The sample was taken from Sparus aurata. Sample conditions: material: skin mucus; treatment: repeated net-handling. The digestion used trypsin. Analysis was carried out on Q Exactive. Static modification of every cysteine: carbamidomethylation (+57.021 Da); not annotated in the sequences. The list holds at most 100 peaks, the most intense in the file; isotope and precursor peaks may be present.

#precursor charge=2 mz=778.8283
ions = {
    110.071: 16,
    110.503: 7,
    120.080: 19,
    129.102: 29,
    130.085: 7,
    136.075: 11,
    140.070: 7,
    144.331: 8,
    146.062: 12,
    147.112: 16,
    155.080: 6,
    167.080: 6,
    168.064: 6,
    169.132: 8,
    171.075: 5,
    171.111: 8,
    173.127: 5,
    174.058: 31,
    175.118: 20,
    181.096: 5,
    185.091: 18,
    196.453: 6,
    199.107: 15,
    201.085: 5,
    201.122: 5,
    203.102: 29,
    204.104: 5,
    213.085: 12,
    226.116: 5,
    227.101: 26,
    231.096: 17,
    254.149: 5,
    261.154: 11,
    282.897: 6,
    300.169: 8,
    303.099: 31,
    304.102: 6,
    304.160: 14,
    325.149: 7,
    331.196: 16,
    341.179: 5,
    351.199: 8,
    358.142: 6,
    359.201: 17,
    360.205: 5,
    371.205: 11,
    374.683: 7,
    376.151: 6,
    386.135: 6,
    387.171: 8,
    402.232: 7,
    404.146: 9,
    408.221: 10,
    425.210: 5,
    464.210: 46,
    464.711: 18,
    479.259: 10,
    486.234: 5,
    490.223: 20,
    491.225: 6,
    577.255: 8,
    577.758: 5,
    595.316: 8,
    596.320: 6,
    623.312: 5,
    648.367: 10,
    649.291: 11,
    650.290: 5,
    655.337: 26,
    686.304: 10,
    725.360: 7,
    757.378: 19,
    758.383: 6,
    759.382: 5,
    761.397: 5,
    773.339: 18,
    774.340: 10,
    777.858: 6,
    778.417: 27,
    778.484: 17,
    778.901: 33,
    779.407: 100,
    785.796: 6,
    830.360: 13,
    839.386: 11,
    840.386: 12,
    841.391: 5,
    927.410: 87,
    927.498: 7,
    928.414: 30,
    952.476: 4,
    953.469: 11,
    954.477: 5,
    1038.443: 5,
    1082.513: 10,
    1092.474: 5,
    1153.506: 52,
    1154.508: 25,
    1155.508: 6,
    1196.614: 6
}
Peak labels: 146.06 [a1+] | 174.06 [b1+] | 175.12 [y1+] | 226.12 [internal-GPA] | 303.10 [b2+] | 304.10 [b2+ 13C] | 304.16 [y2+] | 376.15 [a3+] | 386.14 [b3-H2O+] | 387.17 [y7++] | 404.15 [b3+] | 464.21 [y9++] | 464.71 [y9++ 13C] | 490.22 [y4+] | 491.23 [y4+ 13C] | 577.26 [y11++] | 577.76 [y11++ 13C] | 773.34 [y7+] | 774.34 [y7+ 13C] | 830.36 [y8+] | 927.41 [y9+] | 928.41 [y9+ 13C] | 1038.44 [y10-H2O+] | 1153.51 [y11+] | 1154.51 [y11+ 13C] | 1155.51 [y11+ 13C2]
Best candidate: [Acetyl]-METPEPGPADGEER
Match confidence: 0.99
Modifications: acetylation on the N-terminus
Chemical formula: C63H97N17O27S
Monoisotopic mass: 1555.6461 Da
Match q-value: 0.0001
From protein: BRISC and BRCA1-A complex member 1 (BABAM1, A0A671XVE1)
Organism: Sparus aurata
Precursor neutral mass: 1555.642 Da
Residues whose order the peaks leave open: P4-E5, P8-D10, G11-E12